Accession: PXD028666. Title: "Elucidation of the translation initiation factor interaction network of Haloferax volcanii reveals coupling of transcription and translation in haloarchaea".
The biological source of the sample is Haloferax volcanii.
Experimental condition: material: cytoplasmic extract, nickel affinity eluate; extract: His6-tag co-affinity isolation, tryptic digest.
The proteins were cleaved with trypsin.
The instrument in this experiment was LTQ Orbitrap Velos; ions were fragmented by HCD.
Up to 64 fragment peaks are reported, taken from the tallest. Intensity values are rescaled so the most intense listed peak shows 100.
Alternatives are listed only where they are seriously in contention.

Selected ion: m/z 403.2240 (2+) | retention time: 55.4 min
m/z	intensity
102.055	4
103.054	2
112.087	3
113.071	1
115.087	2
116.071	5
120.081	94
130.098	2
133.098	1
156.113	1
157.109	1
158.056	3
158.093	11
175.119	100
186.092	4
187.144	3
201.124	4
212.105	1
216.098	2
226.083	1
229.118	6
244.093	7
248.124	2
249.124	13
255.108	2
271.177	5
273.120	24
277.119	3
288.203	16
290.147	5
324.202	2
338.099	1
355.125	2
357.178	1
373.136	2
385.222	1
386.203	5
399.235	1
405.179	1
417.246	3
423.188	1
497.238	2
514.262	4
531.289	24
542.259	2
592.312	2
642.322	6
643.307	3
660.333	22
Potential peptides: no confident match
Observed mass: 804.433 Da